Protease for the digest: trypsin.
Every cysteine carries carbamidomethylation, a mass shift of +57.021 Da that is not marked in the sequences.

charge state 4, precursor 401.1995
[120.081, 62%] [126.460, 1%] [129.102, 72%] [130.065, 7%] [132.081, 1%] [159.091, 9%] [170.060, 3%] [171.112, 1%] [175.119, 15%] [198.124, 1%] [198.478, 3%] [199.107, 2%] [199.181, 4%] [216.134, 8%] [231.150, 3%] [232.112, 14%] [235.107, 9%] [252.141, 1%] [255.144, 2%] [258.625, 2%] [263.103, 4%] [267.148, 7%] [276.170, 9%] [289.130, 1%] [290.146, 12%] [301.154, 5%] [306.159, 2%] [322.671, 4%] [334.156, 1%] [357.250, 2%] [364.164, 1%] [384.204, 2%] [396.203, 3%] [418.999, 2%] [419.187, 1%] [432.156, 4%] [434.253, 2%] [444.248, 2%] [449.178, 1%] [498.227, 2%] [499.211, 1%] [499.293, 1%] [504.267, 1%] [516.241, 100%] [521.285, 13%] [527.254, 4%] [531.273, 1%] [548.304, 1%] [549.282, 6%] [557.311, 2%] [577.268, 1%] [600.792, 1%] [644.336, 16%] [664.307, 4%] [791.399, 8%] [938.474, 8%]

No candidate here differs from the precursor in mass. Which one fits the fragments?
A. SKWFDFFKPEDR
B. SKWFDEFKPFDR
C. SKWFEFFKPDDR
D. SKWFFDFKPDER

Answer: A
Matched b and y ion counts: 15 for A, 8 for B, 6 for C and 12 for D.

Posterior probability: 0.98
Fragment annotation:
120.081 → imm(F)
159.091 → imm(W)
175.119 → y1
198.124 → b2-H2O
199.107 → b2-NH3
216.134 → b2
235.107 → internal FD-CO
258.625 → y4(2+)
263.103 → internal FD
276.170 → internal FK
290.146 → y2
306.159 → internal WF-CO
322.671 → y5(2+)
334.156 → internal WF
384.204 → b3-H2O
396.203 → y6(2+)
419.187 → y3
498.227 → y4-H2O
499.211 → y4-NH3
516.241 → y4
521.285 → a4
527.254 → y8(2+)
531.273 → b4-H2O
549.282 → b4
600.792 → y9(2+)
644.336 → y5
664.307 → b5
791.399 → y6
938.474 → y7